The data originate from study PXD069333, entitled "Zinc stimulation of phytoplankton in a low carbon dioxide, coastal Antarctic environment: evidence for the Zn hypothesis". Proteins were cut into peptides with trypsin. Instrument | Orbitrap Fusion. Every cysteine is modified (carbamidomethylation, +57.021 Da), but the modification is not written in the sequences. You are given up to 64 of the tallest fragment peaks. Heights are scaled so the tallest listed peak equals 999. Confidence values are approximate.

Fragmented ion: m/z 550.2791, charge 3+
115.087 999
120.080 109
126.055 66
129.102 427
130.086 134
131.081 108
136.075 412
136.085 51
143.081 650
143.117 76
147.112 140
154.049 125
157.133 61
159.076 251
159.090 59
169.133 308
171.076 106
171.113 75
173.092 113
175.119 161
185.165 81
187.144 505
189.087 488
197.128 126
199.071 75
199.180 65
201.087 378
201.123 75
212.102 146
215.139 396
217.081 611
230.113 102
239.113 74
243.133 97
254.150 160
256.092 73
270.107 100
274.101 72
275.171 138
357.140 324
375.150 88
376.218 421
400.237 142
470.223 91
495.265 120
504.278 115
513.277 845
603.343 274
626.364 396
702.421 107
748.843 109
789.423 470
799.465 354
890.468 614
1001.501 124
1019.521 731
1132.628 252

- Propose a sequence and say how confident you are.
  AASEGTIETYIHTGAK
Conf.: near certain

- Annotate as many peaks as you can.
  a2 = 115.087; y1-H2O = 129.102; y1-NH3 = 130.086; internal AS-CO = 131.081; immonium Y = 136.075; b2 = 143.081; y1 = 147.112; internal AS = 159.076; internal TI-CO = 187.144; internal SE-CO = 189.087; internal TI-H2O = 197.128; internal SE-H2O = 199.071; y2-NH3 = 201.123; b3-H2O = 212.102; internal TI = 215.139; internal SE = 217.081; b3 = 230.113; internal HT = 239.113; internal IE = 243.133; internal SEG-H2O = 256.092; internal SEG = 274.101; y3 = 275.171; internal SEGT = 375.150; y4 = 376.218; y5-H2O = 495.265; y5 = 513.277; y6 = 626.364; y7 = 789.423; y8 = 890.468; y9-H2O = 1001.501; y9 = 1019.521